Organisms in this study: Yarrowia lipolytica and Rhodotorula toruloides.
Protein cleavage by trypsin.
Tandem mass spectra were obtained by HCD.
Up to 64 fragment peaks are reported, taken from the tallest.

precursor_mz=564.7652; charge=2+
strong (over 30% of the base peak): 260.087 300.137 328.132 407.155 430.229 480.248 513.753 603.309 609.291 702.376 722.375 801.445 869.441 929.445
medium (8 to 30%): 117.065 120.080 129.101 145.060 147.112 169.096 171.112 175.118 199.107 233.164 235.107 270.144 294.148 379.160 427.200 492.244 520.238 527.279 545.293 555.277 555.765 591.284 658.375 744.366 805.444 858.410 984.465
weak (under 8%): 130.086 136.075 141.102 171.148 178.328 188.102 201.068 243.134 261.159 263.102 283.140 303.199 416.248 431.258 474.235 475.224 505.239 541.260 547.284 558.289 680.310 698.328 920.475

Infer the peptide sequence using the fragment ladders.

The precursor ion at m/z 564.7652 carries charge 2+, so its neutral mass is 1127.516 Da.

The y-ion series, read from the C-terminus, with a start of 19.018 (water plus a proton):
y1 147.112: +128.094 = K
y2 294.148: +147.036 = M(+15.99)
y4 480.248: +186.100 = a gap that could be S + V
y5 609.291: +129.043 = E
y6 722.375: +113.084 = L/I
y7 869.441: +147.066 = F
y8 984.465: +115.024 = D
MH+ - last y ion: 144.06 = a gap that could be G + S

From a start of one proton (1.007), the b ions read from the N-terminal end:
b2 145.060: +144.053 = a gap that could be G + S
b3 260.087: +115.027 = D
b4 407.155: +147.068 = F
b5 520.238: +113.083 = L/I

That gives <gap 144.053>DFLE<gap 186.100>M[+15.9949]K; these steps do not settle the rest. Any L could be I.

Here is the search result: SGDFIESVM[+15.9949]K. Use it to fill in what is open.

144.053 = SG (calculated 144.053)
186.100 = SV (calculated 186.100)
Whole peptide: calculated 1127.517 Da, measured 1127.516.

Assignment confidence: almost certain, 99%
Fragment ions:
ion	m/z
y5	609.291
b3	260.087
y6	722.375
y4	480.248
y7	869.441
b4	407.155
immonium F	120.080
a4	379.160
y5-CH4SO	545.293
y2	294.148
b2	145.060
y6-CH4SO	658.375
y8	984.465
p-H2O++	555.765
a5	492.244
y1	147.112
y5-H2O	591.284
y1-H2O	129.101
y7-CH4SO	805.444
b5	520.238
a2	117.065
y1-NH3	130.086
y4-CH4SO	416.248
y8-CH4SO	920.475